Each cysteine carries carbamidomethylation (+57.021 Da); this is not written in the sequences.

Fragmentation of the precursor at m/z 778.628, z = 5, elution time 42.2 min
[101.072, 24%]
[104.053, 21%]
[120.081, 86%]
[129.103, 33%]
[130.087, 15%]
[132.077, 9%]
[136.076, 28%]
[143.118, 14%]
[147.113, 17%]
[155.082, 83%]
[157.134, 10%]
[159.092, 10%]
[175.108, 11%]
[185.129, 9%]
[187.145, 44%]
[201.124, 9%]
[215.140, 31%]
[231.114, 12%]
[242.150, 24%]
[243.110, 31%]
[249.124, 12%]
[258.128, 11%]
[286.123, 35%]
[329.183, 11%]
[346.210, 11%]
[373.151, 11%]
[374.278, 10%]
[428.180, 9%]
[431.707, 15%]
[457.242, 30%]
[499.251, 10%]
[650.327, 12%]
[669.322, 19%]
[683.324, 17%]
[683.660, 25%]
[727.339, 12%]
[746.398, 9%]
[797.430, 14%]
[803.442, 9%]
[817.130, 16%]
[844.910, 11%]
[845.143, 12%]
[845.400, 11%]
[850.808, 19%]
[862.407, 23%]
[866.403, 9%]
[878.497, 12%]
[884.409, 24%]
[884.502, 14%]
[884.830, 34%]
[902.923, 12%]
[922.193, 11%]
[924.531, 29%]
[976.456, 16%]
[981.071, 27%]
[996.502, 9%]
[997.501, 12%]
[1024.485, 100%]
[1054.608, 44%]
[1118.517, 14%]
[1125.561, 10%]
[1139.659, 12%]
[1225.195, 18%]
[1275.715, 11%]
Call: TLNQPDSQLQLTTGNGLFLSEGLKLVDKFLEDVKK (prob. 99%)
Modifications: none
Molecular formula: C174H286N44O56
Calculated monoisotopic mass: 3888.0884 Da
From protein: Alpha-1-antitrypsin (SERPINA1, P01009)
Protein positions: 126-160
Species: Homo sapiens
Neutral mass: 3888.104 Da
Identified fragments:
m/z 101.072: Imm-Q
m/z 120.081: Imm-F
m/z 129.103: y(1)-H2O
m/z 130.087: y(1)-NH3
m/z 147.113: y(1)
m/z 187.145: a(2)
m/z 201.124: int(LS)
m/z 215.140: b(2)
m/z 242.150: int(QL)
m/z 243.110: int(NQ)
m/z 329.183: b(3)
m/z 374.278: y(3)
m/z 428.180: int(QPDS)
m/z 457.242: b(4)
m/z 669.322: b(6)
m/z 817.130: y(22)(3+)
m/z 850.808: y(23)(3+)
m/z 866.403: b(8)-H2O
m/z 878.497: y(7)
m/z 884.409: b(8)
m/z 884.502: y(24)(3+)
m/z 884.830: y(24)(3+) isotope
m/z 922.193: y(25)(3+)
m/z 924.531: y(16)(2+)
m/z 981.071: y(17)(2+)
m/z 997.501: b(9)
m/z 1054.608: y(18)(2+)
m/z 1125.561: b(10)
m/z 1139.659: y(20)(2+)
m/z 1225.195: y(22)(2+)
m/z 1275.715: y(23)(2+)

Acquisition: Sample origin: Homo sapiens. The sample: material: blood plasma; clinical group: obesity; extract: undepleted plasma digest. Digestion was done with trypsin. Fragmentation was carried out by HCD.